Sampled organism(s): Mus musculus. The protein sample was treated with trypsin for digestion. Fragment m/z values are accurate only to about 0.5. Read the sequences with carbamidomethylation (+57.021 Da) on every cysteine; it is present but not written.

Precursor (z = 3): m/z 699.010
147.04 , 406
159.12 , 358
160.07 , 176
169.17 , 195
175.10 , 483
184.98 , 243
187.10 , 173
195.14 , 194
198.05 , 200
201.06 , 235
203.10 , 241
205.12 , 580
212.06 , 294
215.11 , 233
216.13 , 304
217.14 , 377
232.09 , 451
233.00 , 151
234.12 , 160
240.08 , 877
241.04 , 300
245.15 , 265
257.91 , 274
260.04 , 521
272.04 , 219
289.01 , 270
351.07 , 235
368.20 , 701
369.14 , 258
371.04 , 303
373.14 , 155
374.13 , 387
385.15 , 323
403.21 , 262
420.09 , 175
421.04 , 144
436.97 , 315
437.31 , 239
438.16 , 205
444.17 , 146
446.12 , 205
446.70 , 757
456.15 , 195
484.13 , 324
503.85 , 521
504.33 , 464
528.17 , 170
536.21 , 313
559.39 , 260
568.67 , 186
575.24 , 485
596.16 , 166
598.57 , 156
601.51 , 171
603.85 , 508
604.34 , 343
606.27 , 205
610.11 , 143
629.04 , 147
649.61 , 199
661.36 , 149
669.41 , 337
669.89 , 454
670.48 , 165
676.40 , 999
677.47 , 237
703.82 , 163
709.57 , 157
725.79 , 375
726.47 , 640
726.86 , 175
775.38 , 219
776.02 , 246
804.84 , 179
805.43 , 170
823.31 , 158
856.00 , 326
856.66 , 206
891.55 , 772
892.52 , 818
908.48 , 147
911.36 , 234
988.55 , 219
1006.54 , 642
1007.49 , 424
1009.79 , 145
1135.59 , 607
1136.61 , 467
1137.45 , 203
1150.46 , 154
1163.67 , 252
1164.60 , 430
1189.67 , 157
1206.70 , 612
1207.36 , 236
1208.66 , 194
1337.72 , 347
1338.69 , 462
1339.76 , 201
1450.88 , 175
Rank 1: EQQCVIMAEN(deam)SKTSSIIR - 0.90
Formula: C85H147N25O32S2
Theoretical neutral mass: 2094.0085 Da
Cleavages seen: 11 of 17
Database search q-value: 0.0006
Taxon: Mus musculus
Measured neutral mass: 2094.008 Da
Fragment annotation:
- y1, 175.10
- b2-18, 240.08
- b3-18, 368.20
- y11^3 or y7^2, 403.21
- y9^2, 503.85
- b4-18, 528.17
- b9-18^2, 536.21
- y5, 575.24
- y11^2, 603.85
- y12^2, 669.41
- y6, 676.40
- y6 13C, 677.47
- y13^2, 725.79
- y14^2, 775.38
- b14^2, 804.84
- y8, 891.55
- y9-18, 988.55
- y9, 1006.54
- y9 13C, 1007.49
- y10, 1135.59
- y10 13C, 1136.61
- y11, 1206.70
- y12, 1337.72
- y13, 1450.88